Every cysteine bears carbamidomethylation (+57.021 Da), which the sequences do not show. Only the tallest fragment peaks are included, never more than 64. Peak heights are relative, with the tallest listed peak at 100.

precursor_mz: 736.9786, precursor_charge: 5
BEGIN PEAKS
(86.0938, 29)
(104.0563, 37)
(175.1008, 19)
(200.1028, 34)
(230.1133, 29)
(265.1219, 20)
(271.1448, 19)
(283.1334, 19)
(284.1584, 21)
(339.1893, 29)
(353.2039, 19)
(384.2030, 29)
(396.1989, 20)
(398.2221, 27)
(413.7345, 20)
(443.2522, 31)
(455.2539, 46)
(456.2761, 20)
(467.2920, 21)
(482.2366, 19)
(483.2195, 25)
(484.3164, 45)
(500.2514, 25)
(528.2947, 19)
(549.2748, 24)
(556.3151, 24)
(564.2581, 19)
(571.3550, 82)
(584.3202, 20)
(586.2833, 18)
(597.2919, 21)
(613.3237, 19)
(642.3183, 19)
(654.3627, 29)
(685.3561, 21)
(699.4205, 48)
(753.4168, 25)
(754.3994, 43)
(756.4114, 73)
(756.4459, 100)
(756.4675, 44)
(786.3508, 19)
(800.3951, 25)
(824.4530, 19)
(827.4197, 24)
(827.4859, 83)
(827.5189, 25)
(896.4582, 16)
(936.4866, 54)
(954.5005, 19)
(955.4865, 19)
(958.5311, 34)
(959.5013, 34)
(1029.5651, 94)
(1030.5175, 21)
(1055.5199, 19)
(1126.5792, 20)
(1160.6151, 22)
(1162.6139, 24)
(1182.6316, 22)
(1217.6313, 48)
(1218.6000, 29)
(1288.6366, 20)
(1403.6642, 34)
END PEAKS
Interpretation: AQAALQAVNSVQSGNLALAASAAAVDAGMAMAGQSPVLR
How sure: strong, 90%
Not ruled out: none
PTMs: none
Calculated monoisotopic mass: 3679.8774 Da
Share of listed intensity explained: 45%
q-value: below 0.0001
Organism: Homo sapiens
Observed mass: 3679.857 Da
Order taken from the database: A1-Q2, A4-L5, Q6-A7, N9-S10, V11-V25, G28-M29, P36-R39
Matched peaks: 86.0938 L/I immonium, 200.1028 b2+, 230.1133 internal-AAS, 271.1448 b3+, 455.2539 b5+, 467.2920 y4-NH3+, 484.3164 y4+, 571.3550 y5+, 654.3627 b7+, 699.4205 y6+, 753.4168 b8+, 756.4459 y7+, 827.4859 y8+, 936.4866 b10-H2O+, 954.5005 b10+, 958.5311 y9+, 1029.5651 y10+, 1217.6313 y12+, 1288.6366 y13+, 1403.6642 y14+

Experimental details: Origin (species): Homo sapiens. Experimental condition: material: induced pluripotent stem cells; strain: 32R1-P32. Proteins were subjected to digestion with trypsin. Spectrometer: TripleTOF 5600.